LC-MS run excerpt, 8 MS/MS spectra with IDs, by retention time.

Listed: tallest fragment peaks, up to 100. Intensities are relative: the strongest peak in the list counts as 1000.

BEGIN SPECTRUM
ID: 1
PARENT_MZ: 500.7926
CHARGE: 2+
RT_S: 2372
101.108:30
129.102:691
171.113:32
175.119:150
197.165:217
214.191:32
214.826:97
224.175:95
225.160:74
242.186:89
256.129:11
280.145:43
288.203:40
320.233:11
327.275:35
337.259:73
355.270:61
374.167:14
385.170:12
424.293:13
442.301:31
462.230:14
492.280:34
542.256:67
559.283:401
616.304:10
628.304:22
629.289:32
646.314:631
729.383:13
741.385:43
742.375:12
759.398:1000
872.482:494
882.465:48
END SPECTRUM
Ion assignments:
mz,ion
175.119,y1+
462.230,y4+
559.283,y5+
280.145,y5++
646.314,y6+
759.398,y7+
872.482,y8+
242.186,b2+
355.270,b3+
442.301,b4+
374.167,y3-NH3+
542.256,y5-NH3+
628.304,y6-H2O+
629.289,y6-NH3+
741.385,y7-H2O+
742.375,y7-NH3+
224.175,b2-H2O+
225.160,b2-NH3+
337.259,b3-H2O+
424.293,b4-H2O+
101.108,a1+
214.191,a2+
327.275,a3+
492.280,precursor-NH3++
256.129,int SPA
385.170,int PASE
Sequence: KLISPASER (99%)
PTMs: none; Bonds covered: 6 of 8; Precursor neutral mass: 999.571 Da; Stretches of unproven order: A6-E8

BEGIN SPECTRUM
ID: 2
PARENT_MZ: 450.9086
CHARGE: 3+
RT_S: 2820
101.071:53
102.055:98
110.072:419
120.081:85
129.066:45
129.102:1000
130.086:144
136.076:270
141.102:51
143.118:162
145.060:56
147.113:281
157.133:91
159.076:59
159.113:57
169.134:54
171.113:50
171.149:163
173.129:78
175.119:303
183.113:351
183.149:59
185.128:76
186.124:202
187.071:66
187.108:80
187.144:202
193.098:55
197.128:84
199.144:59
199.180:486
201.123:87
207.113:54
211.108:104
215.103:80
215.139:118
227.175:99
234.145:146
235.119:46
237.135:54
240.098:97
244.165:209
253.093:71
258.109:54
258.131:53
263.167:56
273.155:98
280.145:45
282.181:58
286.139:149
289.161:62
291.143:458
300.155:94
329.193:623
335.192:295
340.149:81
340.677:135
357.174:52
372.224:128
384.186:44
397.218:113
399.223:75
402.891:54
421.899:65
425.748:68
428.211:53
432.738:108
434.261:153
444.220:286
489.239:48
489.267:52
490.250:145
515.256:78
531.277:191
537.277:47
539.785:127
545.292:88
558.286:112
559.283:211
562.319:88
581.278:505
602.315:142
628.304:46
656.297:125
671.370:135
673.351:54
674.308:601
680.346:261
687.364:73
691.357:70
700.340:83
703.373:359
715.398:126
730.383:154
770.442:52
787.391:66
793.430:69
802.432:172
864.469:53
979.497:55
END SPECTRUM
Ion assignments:
mz,ion
175.119,y1+
329.193,y3+
444.220,y4+
581.278,y5+
291.143,y5++
680.346,y6+
340.677,y6++
793.430,y7+
397.218,y7++
864.469,y8+
432.738,y8++
979.497,y9+
490.250,y9++
539.785,y10++
186.124,b2+
273.155,b3+
372.224,b4+
558.286,b6+
671.370,b7+
770.442,b8+
531.277,b11-H2O++
286.139,int VDA
300.155,int DAL
399.223,int VDAL
110.072,H immonium
Sequence: KGSVDALVHDGPR (99%)
PTMs: none; Bonds covered: 10 of 12; Precursor neutral mass: 1349.704 Da; Stretches of unproven order: K1-G2, G11-P12

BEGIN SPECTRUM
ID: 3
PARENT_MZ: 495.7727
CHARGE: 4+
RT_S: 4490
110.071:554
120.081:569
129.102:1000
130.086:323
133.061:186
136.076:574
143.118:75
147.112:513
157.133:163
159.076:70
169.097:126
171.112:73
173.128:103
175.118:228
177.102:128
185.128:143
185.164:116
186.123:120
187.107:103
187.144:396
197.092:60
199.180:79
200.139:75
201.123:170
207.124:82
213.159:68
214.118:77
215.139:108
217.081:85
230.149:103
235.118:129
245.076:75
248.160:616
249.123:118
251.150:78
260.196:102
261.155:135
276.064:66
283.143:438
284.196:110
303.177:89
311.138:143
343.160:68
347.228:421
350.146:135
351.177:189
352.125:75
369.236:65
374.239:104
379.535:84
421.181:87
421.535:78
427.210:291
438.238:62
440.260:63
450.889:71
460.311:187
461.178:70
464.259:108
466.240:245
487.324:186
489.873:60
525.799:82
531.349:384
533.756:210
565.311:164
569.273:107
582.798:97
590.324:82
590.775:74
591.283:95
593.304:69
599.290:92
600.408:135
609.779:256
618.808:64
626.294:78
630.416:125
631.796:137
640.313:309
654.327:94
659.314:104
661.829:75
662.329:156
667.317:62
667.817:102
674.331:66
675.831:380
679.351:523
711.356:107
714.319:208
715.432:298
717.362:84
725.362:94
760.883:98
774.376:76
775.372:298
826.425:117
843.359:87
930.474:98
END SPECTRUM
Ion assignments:
mz,ion
147.112,y1+
248.160,y2+
347.228,y3+
460.311,y4+
531.349,y5+
630.416,y6+
525.799,y10++
214.118,b2+
351.177,b3+
464.259,b4+
593.304,b5+
930.474,b8+
582.798,b10++
640.313,b11++
427.210,b11+++
675.831,b12++
450.889,b12+++
725.362,b13++
760.883,b14++
129.102,y1-H2O+
130.086,y1-NH3+
230.149,y2-H2O+
197.092,b2-NH3+
662.329,b6-H2O+
631.796,b11-NH3++
667.317,b12-NH3++
186.123,a2+
565.311,a5+
284.196,int VAI
350.146,int PHD
421.181,int PHDA
110.071,H immonium
Sequence: VNHLESLHPHDAVAIVTK (99%)
PTMs: none; Bonds covered: 13 of 17; Precursor neutral mass: 1979.062 Da; Stretches of unproven order: V1-N2, S6-H8, P9-H10

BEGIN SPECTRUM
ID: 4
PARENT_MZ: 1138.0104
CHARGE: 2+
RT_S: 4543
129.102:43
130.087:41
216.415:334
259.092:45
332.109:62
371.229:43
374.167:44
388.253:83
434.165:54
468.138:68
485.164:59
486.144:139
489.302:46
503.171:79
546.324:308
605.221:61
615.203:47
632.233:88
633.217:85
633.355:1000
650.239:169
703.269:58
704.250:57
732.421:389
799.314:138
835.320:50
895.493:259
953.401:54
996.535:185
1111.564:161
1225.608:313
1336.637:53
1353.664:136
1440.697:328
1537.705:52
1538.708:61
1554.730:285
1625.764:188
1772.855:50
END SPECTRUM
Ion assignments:
mz,ion
388.253,y3+
489.302,y4+
546.324,y5+
633.355,y6+
732.421,y7+
895.493,y8+
996.535,y9+
1111.564,y10+
1225.608,y11+
1353.664,y12+
1440.697,y13+
1554.730,y14+
1625.764,y15+
1772.855,y16+
332.109,b3+
503.171,b5+
650.239,b6+
835.320,b8+
129.102,y1-H2O+
130.087,y1-NH3+
371.229,y3-NH3+
1336.637,y12-NH3+
1537.705,y14-NH3+
485.164,b5-H2O+
486.144,b5-NH3+
632.233,b6-H2O+
633.217,b6-NH3+
703.269,b7-H2O+
704.250,b7-NH3+
374.167,int SGTQ
434.165,int DGNF
1538.708,y14-NH3+ M+1
Sequence: SEDGNFANSQNDTYVSGTQIK (99%)
PTMs: none; Bonds covered: 15 of 20; Precursor neutral mass: 2274.006 Da; Stretches of unproven order: S1-D3, G4-N5, Q19-K21

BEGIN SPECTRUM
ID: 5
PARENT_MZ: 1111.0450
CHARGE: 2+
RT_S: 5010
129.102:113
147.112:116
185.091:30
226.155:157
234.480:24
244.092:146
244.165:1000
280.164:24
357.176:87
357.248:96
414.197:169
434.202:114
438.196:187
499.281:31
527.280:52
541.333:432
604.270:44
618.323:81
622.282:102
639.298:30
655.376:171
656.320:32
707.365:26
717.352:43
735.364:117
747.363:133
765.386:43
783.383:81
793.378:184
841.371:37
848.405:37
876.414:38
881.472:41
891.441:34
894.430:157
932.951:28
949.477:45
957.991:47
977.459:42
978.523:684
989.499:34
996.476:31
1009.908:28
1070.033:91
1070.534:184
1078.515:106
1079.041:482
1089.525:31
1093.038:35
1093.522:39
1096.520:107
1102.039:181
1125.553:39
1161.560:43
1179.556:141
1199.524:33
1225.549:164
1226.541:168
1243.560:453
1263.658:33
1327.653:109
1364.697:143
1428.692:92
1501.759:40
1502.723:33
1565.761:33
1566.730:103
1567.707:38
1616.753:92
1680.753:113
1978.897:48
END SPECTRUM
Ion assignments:
mz,ion
147.112,y1+
244.165,y2+
357.248,y3+
541.333,y5+
655.376,y6+
881.472,y8+
978.523,y9+
1125.553,y10+
1327.653,y12+
1428.692,y13+
1565.761,y14+
783.383,y14++
932.951,y17++
989.499,y18++
244.092,b2+
357.176,b3+
414.197,b4+
527.280,b5+
656.320,b6+
793.378,b7+
894.430,b8+
1096.520,b10+
1243.560,b11+
622.282,b11++
1680.753,b15+
129.102,y1-H2O+
226.155,y2-H2O+
1263.658,y12-CH4SO+
1364.697,y13-CH4SO+
1501.759,y14-CH4SO+
639.298,b6-NH3+
876.414,b8-H2O+
977.459,b9-H2O+
1078.515,b10-H2O+
1179.556,b11-CH4SO+
1225.549,b11-H2O+
1226.541,b11-NH3+
1616.753,b15-CH4SO+
765.386,a7+
1079.041,precursor-CH4SO++
1102.039,precursor-H2O++
185.091,int PS
438.196,int PPEN
Sequence: NELGIEHTTTM[+15.9949]PPENPSLPK (99%)
PTMs: oxidation on M11; Bonds covered: 15 of 19; Precursor neutral mass: 2220.075 Da; Stretches of unproven order: N1-E2, P13-E14, P16-S17

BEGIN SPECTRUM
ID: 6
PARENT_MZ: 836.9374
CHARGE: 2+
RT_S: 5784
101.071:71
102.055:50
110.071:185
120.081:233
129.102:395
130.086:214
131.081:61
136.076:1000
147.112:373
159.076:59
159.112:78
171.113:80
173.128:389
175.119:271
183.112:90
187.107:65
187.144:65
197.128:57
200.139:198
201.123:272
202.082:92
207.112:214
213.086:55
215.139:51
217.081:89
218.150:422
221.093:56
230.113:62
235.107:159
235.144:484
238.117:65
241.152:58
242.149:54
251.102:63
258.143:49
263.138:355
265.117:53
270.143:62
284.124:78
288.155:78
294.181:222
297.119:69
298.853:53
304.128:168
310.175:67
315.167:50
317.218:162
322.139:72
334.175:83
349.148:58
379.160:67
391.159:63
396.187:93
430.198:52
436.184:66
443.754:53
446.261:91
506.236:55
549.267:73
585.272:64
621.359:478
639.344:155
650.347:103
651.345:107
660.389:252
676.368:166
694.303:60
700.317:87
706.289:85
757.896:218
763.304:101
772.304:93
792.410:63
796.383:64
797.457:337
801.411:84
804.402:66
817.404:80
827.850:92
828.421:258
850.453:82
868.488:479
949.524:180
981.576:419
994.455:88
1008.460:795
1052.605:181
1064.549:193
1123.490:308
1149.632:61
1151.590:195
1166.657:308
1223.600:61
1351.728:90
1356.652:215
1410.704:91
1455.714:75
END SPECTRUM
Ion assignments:
mz,ion
147.112,y1+
218.150,y2+
317.218,y3+
446.261,y4+
660.389,y6+
797.457,y7+
868.488,y8+
981.576,y9+
1052.605,y10+
1166.657,y11+
1351.728,y13+
676.368,y13++
757.896,y14++
801.411,y15++
159.076,b2+
322.139,b3+
379.160,b4+
1356.652,b13+
1455.714,b14+
129.102,y1-H2O+
130.086,y1-NH3+
200.139,y2-H2O+
201.123,y2-NH3+
1149.632,y11-NH3+
639.344,y12-NH3++
792.410,y15-H2O++
304.128,b3-H2O+
131.081,a2+
828.421,precursor-NH3++
171.113,int VA
187.144,int TL-CO
197.128,int TL-H2O
215.139,int TL
221.093,int YG
251.102,int SY
349.148,int YGQ
436.184,int SYGQ
101.071,Q immonium
102.055,E immonium
110.071,H immonium
136.076,Y immonium
Sequence: ASYGQNALAHTLEVAK (99%)
PTMs: none; Bonds covered: 14 of 15; Precursor neutral mass: 1671.860 Da; Stretches of unproven order: T11-L12

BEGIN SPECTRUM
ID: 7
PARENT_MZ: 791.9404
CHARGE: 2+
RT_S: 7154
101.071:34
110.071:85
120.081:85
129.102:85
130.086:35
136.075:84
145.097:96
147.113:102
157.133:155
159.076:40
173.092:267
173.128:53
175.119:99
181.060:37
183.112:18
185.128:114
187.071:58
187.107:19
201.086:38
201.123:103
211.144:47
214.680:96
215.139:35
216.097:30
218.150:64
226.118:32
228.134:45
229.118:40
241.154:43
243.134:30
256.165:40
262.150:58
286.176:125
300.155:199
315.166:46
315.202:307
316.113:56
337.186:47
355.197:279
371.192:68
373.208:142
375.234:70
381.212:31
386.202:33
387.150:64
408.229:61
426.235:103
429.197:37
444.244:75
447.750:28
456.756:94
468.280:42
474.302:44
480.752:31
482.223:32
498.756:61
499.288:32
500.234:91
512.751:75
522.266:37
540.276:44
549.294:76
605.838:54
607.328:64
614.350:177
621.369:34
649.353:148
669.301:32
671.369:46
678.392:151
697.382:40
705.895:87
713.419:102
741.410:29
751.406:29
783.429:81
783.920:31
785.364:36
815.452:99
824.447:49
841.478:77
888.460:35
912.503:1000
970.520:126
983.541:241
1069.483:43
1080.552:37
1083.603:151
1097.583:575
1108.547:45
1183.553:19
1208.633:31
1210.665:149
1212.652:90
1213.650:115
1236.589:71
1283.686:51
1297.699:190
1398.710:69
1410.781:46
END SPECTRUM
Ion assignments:
mz,ion
175.119,y1+
262.150,y2+
375.234,y3+
474.302,y4+
621.369,y5+
678.392,y6+
815.452,y7+
408.229,y7++
912.503,y8+
456.756,y8++
983.541,y9+
1097.583,y10+
549.294,y10++
1210.665,y11+
605.838,y11++
1297.699,y12+
649.353,y12++
1410.781,y13+
705.895,y13++
741.410,y14++
173.092,b2+
286.176,b3+
373.208,b4+
671.369,b7+
1208.633,b12+
447.750,y8-H2O++
1080.552,y10-NH3+
697.382,y13-NH3++
355.197,b4-H2O+
468.280,b5-H2O+
888.460,b9-NH3+
444.244,b9-H2O++
145.097,a2+
783.429,precursor-NH3++
157.133,int AL-CO
173.128,int LS-CO
183.112,int LS-H2O
185.128,int AL
201.123,int LS
228.134,int IN
315.166,int SIN
386.202,int SINA
110.071,H immonium
120.081,F immonium
Sequence: TALSINAPHGFVLSR (99%)
PTMs: none; Bonds covered: 14 of 14; Precursor neutral mass: 1581.866 Da; Stretches of unproven order: none

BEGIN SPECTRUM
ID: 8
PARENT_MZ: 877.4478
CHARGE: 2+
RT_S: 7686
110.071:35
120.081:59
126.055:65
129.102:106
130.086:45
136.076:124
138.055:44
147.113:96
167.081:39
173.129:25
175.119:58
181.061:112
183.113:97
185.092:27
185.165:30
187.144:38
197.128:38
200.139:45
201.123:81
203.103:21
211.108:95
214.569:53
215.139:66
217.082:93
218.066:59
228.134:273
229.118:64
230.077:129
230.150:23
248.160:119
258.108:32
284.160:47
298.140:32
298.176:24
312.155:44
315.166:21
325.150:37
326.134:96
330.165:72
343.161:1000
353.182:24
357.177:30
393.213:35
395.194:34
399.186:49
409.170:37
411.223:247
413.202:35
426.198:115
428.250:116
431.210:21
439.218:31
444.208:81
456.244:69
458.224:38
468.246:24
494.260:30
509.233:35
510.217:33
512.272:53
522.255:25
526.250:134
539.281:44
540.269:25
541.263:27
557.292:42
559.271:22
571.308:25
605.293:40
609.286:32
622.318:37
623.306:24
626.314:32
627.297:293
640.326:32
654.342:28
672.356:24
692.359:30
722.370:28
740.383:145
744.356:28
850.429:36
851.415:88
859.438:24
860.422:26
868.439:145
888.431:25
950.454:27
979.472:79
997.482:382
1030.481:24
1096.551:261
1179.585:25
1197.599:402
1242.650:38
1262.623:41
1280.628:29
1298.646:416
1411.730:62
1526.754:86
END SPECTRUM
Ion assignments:
mz,ion
147.113,y1+
248.160,y2+
411.223,y3+
526.250,y4+
627.297,y5+
740.383,y6+
868.439,y7+
997.482,y8+
1096.551,y9+
1197.599,y10+
1298.646,y11+
1411.730,y12+
1526.754,y13+
228.134,b2+
343.161,b3+
456.244,b4+
557.292,b5+
129.102,y1-H2O+
130.086,y1-NH3+
230.150,y2-H2O+
393.213,y3-H2O+
609.286,y5-H2O+
722.370,y6-H2O+
850.429,y7-H2O+
851.415,y7-NH3+
979.472,y8-H2O+
1179.585,y10-H2O+
1280.628,y11-H2O+
211.108,b2-NH3+
325.150,b3-H2O+
326.134,b3-NH3+
439.218,b4-NH3+
539.281,b5-H2O+
540.269,b5-NH3+
640.326,b6-H2O+
200.139,a2+
315.166,a3+
428.250,a4+
173.129,int TV-CO
183.113,int TV-H2O
185.092,int TT-H2O
187.144,int LT-CO
197.128,int LT-H2O
201.123,int TV
203.103,int TT
215.139,int LT
217.082,int TD
229.118,int DL
230.077,int ND
258.108,int EQ
312.155,int DLT-H2O
330.165,int DLT
357.177,int VEQ
431.210,int DLTT
444.208,int NDLT
458.224,int TVEQ
136.076,Y immonium
Sequence: LNDLTTVEQITDYTK (99%)
PTMs: none; Bonds covered: 13 of 14; Precursor neutral mass: 1752.881 Da; Stretches of unproven order: L1-N2

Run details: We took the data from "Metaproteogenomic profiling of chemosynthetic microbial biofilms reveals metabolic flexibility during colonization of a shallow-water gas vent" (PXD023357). Experimental condition: organism: microbial mat metagenome (Epsilon- and Gammaproteobacteria); material: filamentous microbial biofilm; setting: shallow-water marine gas vent, about 3 m depth; extract: total protein, Laemmli buffer and urea, in-gel trypsin digest; method: label-free nanoLC-MS/MS, C18, Q Exactive HF, data-dependent acquisition. Cleavage enzyme: trypsin.